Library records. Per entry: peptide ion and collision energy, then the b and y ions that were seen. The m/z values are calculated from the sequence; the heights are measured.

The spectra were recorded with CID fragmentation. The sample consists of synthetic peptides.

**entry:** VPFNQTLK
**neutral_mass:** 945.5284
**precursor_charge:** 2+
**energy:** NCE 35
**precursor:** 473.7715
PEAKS
peak 197.128 3 <b2>
peak 375.711 4 <y6^2>
peak 424.237 100 <y7^2>
peak 603.346 6 <y5>
peak 750.414 13 <y6>
peak 847.467 6 <y7>
//

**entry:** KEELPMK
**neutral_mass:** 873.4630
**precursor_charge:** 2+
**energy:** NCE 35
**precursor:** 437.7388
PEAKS
peak 147.113 14 <y1>
peak 375.206 23 <y3>
peak 387.187 5 <b3>
peak 488.290 14 <y4>
peak 500.271 9 <b4>
peak 617.333 27 <y5>
peak 728.365 36 <b6>
peak 746.375 100 <y6>
//

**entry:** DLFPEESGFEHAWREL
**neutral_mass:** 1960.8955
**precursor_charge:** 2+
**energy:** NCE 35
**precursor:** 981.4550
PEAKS
peak 417.246 4 <y3>
peak 603.325 9 <y4>
peak 674.362 10 <y5>
peak 680.818 3 <y11^2>
peak 731.325 1 <b6>
peak 793.865 100 <y13^2>
peak 811.421 14 <y6>
peak 851.386 7 <b14^2>
peak 867.400 32 <y14^2>
peak 875.378 1 <b8>
peak 915.908 13 <b15^2>
peak 923.942 18 <y15^2>
peak 940.464 9 <y7>
peak 1022.447 1 <b9>
peak 1087.532 3 <y8>
peak 1144.553 9 <y9>
peak 1151.489 2 <b10>
peak 1231.585 12 <y10>
peak 1288.548 5 <b11>
peak 1359.585 7 <b12>
peak 1360.628 8 <y11>
peak 1489.671 2 <y12>
peak 1545.664 4 <b13>
peak 1586.723 16 <y13>
//

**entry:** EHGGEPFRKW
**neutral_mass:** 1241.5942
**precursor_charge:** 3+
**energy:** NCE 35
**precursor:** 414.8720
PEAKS
peak 205.097 7 <y1>
peak 267.109 7 <b2>
peak 318.684 14 <y4^2>
peak 367.211 100 <y5^2>
peak 460.243 7 <y7^2>
peak 488.754 76 <y8^2>
peak 489.293 31 <y3>
peak 510.194 7 <b5>
peak 519.759 52 <b9^2>
peak 557.283 2 <y9^2>
//

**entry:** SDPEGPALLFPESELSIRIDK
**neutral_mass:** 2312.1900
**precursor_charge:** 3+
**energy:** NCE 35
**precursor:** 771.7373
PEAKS
peak 914.514 100 <y16^2>
peak 943.025 100 <y17^2>
peak 1007.546 33 <y18^2>
peak 1056.073 100 <y19^2>
//

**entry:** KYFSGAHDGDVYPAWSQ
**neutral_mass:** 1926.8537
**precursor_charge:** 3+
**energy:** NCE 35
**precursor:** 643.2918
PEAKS
peak 234.108 9 <y2>
peak 420.188 4 <y3>
peak 539.733 2 <b10^2>
peak 583.287 1 <b5>
peak 588.278 15 <y5>
peak 589.267 8 <b11^2>
peak 670.799 39 <b12^2>
peak 719.325 1 <b13^2>
peak 751.341 2 <y6>
peak 754.844 27 <b14^2>
peak 818.855 1 <y15^2>
peak 847.884 100 <b15^2>
peak 850.409 2 <y7>
peak 891.400 73 <b16^2>
peak 900.387 5 <y16^2>
//

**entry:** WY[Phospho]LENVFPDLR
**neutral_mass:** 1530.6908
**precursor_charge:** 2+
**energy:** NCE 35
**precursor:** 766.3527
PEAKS
peak 288.203 30 <y2>
peak 403.230 2 <y3>
peak 430.116 14 <b2>
peak 430.735 2 <y7^2>
peak 500.283 60 <y4>
peak 543.200 8 <b3>
peak 647.351 100 <y5>
peak 672.243 13 <b4>
peak 673.313 3 <y10^2>
peak 746.420 12 <y6>
peak 786.286 4 <b5>
peak 860.462 20 <y7>
peak 885.354 52 <b6>
peak 989.505 12 <y8>
peak 1032.423 37 <b7>
peak 1102.589 26 <y9>
peak 1129.475 1 <b8>
peak 1244.502 11 <b9>
peak 1345.619 2 <y10>
peak 1357.586 5 <b10>
//

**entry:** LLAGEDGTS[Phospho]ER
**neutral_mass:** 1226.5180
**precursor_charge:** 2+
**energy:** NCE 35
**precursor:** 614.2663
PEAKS
peak 175.119 2 <y1>
peak 227.175 34 <b2>
peak 298.213 16 <b3>
peak 304.162 11 <y2>
peak 315.118 6 <y5^2>
peak 355.234 4 <b4>
peak 372.632 2 <y6^2>
peak 437.153 2 <y7^2>
peak 465.664 1 <y8^2>
peak 471.160 12 <y3>
peak 484.277 13 <b5>
peak 501.182 72 <y9^2>
peak 557.724 25 <y10^2>
peak 572.208 7 <y4>
peak 599.304 21 <b6>
peak 629.229 22 <y5>
peak 656.325 4 <b7>
peak 744.256 35 <y6>
peak 757.373 5 <b8>
peak 873.299 7 <y7>
peak 930.320 43 <y8>
peak 1001.357 100 <y9>
peak 1053.414 1 <b10>
peak 1114.441 1 <y10>
//